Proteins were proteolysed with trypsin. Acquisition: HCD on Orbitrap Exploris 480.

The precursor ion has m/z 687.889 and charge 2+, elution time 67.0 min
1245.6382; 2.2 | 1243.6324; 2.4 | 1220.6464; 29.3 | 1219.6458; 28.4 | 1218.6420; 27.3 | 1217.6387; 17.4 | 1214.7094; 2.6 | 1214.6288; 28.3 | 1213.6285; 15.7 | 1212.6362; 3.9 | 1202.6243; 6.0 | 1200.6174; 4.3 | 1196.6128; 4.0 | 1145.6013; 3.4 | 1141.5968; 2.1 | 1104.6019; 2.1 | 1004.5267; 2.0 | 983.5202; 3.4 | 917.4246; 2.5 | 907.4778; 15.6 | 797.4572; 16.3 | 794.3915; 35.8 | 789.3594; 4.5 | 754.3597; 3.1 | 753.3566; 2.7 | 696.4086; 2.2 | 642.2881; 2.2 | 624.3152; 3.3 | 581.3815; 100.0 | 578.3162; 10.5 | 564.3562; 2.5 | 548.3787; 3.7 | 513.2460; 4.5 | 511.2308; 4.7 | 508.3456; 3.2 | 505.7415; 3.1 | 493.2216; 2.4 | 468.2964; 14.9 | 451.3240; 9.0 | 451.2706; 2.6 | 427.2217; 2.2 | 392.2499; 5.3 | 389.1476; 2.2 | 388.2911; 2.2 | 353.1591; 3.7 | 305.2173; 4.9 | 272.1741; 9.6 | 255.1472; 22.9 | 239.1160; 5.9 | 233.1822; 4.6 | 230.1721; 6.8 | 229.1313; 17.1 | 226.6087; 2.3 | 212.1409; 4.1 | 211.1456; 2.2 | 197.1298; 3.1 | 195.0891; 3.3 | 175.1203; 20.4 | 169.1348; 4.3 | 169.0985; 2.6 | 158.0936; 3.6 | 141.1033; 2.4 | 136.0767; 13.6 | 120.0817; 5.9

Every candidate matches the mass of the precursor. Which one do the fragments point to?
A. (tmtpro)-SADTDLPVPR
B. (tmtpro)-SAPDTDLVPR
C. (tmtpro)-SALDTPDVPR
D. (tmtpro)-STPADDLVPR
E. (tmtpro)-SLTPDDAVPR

A.

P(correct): 0.99
Peak labels:
  158.0936 y1-17
  169.1348 int. PV-28
  175.1203 y1
  197.1298 int. PV
  211.1456 int. LP
  255.1472 y2-17
  272.1741 y2
  305.2173 cleaved tag
  392.2499 b1
  427.2217 int. TDLP
  451.2706 y4-17
  468.2964 y4
  564.3562 y5-17
  578.3162 b3
  581.3815 y5
  696.4086 y6
  794.3915 b5
  797.4572 y7
  907.4778 b6
  983.5202 y9
  1004.5267 b7